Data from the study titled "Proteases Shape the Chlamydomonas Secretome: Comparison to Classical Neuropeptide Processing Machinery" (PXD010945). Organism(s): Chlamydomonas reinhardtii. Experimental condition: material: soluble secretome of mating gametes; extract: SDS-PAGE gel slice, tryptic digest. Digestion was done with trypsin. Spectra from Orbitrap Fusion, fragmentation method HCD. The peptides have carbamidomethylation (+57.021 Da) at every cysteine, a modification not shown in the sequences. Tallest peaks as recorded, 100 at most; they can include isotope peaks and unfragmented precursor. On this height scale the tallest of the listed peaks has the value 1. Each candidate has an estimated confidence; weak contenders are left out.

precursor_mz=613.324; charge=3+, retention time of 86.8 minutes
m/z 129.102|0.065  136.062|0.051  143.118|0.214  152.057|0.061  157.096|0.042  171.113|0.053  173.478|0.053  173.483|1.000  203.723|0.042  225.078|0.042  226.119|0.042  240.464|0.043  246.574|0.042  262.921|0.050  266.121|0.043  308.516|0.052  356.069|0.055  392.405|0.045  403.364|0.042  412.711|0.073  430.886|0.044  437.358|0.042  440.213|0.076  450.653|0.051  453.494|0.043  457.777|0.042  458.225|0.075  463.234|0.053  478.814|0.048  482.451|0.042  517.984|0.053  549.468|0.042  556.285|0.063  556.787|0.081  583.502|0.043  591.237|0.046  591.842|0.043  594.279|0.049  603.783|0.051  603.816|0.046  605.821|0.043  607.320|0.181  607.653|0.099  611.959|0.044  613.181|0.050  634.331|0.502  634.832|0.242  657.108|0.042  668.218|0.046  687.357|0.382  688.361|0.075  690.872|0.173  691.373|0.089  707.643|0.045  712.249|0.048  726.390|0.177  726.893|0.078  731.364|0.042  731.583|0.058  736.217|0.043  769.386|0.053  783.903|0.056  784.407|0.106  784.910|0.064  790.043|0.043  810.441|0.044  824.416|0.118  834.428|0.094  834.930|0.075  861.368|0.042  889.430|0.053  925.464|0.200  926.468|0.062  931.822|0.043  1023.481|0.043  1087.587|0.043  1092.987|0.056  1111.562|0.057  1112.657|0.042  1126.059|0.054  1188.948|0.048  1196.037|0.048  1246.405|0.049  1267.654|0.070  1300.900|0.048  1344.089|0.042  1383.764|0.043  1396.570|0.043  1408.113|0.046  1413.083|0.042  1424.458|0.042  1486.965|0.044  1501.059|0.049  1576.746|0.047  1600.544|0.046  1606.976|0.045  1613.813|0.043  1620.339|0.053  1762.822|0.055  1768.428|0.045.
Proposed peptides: {"GLTDAIGVSVTHPTWQR": 0.99}
Matched intensity: 46%; Bond coverage: 10 of 16; Source protein: Uncharacterized protein (CHLRE_12g538100v5, A8IVD4); Location: 67-83; Residues whose order the peaks leave open: G1-L2, S9-V10, P13-R17
Ion assignments:
  143.12 a2
  171.11 b2
  412.71 y6 2+
  440.21 b5-H2O
  458.23 b5
  463.23 y7 2+
  556.29 y9 2+
  556.79 y9 2+ M+1
  605.82 y10 2+
  607.32 precursor-H2O 3+
  607.65 precursor-H2O 3+ M+1
  634.33 y11 2+
  634.83 y11 2+ M+1
  687.36 y5
  688.36 y5 M+1
  690.87 y12 2+
  691.37 y12 2+ M+1
  726.39 y13 2+
  726.89 y13 2+ M+1
  783.90 y14 2+
  784.41 y14 2+ M+1
  784.91 y14 2+ M+2
  824.42 y6
  834.43 y15 2+
  834.93 y15 2+ M+1
  925.46 y7
  926.47 y7 M+1
  1111.56 y9
  1267.65 y11